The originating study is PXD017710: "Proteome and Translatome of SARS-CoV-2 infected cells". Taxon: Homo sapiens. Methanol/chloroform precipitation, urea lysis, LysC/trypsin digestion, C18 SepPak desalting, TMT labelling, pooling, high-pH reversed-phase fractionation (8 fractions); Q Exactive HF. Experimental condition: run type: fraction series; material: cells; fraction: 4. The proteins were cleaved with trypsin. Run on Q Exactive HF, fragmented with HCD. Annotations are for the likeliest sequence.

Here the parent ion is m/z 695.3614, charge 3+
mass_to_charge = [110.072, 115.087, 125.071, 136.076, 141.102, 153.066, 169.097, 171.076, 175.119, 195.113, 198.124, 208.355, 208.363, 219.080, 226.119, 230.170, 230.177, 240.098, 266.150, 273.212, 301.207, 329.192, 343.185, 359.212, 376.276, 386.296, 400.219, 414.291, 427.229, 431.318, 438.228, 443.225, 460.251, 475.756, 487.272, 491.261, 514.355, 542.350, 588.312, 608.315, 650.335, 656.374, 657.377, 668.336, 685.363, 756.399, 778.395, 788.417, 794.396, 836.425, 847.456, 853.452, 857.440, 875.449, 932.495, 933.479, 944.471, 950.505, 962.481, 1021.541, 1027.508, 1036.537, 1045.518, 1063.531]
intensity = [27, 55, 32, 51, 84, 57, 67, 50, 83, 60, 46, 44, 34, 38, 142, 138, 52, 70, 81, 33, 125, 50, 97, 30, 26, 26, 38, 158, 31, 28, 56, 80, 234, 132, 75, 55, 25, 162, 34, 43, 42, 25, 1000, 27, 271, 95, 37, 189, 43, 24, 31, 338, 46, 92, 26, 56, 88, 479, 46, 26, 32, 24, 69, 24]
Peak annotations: 141.102 is internal AP-CO, 169.097 is internal AP, 175.119 is y1, 195.113 is internal PP, 198.124 is internal PQ-CO, 219.080 is internal MS, 226.119 is internal PQ, 230.170 is cleaved tag, 266.150 is internal APP, 273.212 is a1, 301.207 is b1, 343.185 is y6^2, 386.296 is a2, 414.291 is b2, 427.229 is y8^2, 443.225 is y4-NH3, 460.251 is y4, 475.756 is y9^2, 491.261 is internal PPAPQ, 514.355 is a3, 542.350 is b3, 588.312 is y5, 657.377 is b4, 668.336 is y6-NH3, 685.363 is y6, 756.399 is y7, 788.417 is b5, 836.425 is y8-NH3, 847.456 is a6, 853.452 is y8, 857.440 is b6-H2O, 875.449 is b6, 932.495 is y9-H2O, 933.479 is y9-NH3, 944.471 is b7-H2O, 950.505 is y9, 962.481 is b7, 1021.541 is y10, 1045.518 is b8-H2O, 1063.531 is b8
Interpretation: [+229.1629]-ALQDMSSTAPPAPQPSTR - secure, 99%
Modifications: a TMT 6/10/11-plex tag on the N-terminus; Formula: C85[13C]4H147N24[15N]O30S; Mass error: +2.5 ppm; Explained intensity: 83%; Backbone bonds with an ion: 15 of 17; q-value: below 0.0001; Taxon: Homo sapiens; Precursor neutral mass: 2083.062 Da; Order not fixed by the main ion series: P15-T17